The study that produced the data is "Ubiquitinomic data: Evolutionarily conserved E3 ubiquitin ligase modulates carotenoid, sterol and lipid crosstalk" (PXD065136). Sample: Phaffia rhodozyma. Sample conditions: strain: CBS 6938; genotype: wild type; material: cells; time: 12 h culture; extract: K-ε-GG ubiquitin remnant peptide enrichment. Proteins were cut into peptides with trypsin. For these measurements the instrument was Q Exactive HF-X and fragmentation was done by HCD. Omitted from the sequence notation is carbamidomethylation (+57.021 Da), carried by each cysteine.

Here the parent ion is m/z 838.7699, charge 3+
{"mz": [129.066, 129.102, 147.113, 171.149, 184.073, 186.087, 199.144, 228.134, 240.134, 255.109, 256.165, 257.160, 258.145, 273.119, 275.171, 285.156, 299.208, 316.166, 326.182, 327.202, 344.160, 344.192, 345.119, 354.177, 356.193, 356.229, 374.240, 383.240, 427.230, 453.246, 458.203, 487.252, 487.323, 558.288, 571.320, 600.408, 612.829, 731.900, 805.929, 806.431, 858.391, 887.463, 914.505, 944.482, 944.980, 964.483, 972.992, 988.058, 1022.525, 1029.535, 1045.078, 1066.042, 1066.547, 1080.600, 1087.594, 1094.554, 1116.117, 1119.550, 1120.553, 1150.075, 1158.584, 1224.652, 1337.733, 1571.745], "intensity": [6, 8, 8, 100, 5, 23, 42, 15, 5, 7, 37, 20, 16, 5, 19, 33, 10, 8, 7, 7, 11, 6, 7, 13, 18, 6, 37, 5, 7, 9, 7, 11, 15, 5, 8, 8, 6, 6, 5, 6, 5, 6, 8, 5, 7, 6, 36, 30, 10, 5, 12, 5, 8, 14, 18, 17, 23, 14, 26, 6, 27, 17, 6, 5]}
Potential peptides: {"VVGAGSVGNYCLLHGGCNVLIVQK": "99%"}
Elemental formula: C109H180N32O32S2
Mass error: -0.2 ppm
Intensity explained: 69%
Bonds covered: 17 of 23
Source protein: UspA (A0A0F7ST98)
Taxon: Phaffia rhodozyma
Measured neutral mass: 2513.288 Da
Residues the ladder does not order: C11-L12, G15-V19
Marked peaks: {"y1": 147.113, "y2": 275.171, "y3": 374.240, "y4": 487.323, "y5": 600.408, "y10": 1087.594, "y11": 1224.652, "y11^2": 612.829, "y12": 1337.733, "y14^2": 805.929, "y15^2": 887.463, "y16^2": 944.482, "y17^2": 972.992, "y18^2": 1022.525, "y19^2": 1066.042, "y20^2": 1094.554, "y22^2": 1158.584, "b2": 199.144, "b3": 256.165, "b4": 327.202, "y1-18": 129.102, "y2-18": 257.160, "y2-17": 258.145, "y3-18": 356.229, "y17-17^2": 964.483, "y22-17^2": 1150.075, "b6-18": 453.246, "a2": 171.149, "a4": 299.208, "internal-GA": 129.066, "internal-GAG": 186.087, "internal-VQ": 228.134, "internal-GAGS": 273.119, "internal-VGAG": 285.156, "y14^2 isotope": 806.431, "y16^2 isotope": 944.980, "y19^2 isotope": 1066.547}